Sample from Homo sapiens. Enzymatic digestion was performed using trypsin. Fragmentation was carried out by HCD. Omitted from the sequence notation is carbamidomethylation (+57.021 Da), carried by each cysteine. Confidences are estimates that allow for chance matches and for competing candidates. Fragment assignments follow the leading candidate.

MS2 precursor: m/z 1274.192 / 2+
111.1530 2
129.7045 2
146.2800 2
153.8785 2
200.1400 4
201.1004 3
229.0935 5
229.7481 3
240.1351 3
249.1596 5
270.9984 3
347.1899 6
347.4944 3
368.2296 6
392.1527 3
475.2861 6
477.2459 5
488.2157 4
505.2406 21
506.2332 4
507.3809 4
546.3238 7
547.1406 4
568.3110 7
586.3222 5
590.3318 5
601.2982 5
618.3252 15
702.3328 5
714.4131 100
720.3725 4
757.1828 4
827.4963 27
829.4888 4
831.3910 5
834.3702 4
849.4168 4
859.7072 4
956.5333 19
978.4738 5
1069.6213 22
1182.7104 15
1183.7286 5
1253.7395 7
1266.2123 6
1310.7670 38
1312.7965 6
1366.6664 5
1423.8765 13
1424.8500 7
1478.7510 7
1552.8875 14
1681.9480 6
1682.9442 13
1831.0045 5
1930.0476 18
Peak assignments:
200.1400 int AK
229.0935 int NN
240.1351 int PAA
249.1596 a2+
347.1899 y3+
368.2296 int PAAK
392.1527 int YNN
475.2861 y4+
477.2459 a4+
488.2157 b4-NH3+
505.2406 b4+
546.3238 y5+
568.3110 int PAAKAE
590.3318 a5+
601.2982 b5-NH3+
618.3252 b5+
714.4131 y7+
827.4963 y8+
849.4168 b7-NH3+
956.5333 y9+
1069.6213 y10+
1182.7104 y11+
1253.7395 y12+
1310.7670 y13+
1478.7510 b13+
1552.8875 y15+
1681.9480 y16+
1930.0476 y18+
First choice: LYNNITFEELGALLEIPAAKAEK
Probability: 0.99
Mods: none | Formula: C117H187N27O36 | Theoretical neutral mass: 2546.3632 Da | Protein match: COP9 signalosome complex subunit 4 (COPS4, Q9BT78) | Residues: 315-337 | Organism: Homo sapiens | Neutral mass: 2546.369 Da | Stretches of unproven order: L1-N4, T6-F7, E9-L10, P17-A18, A21-K23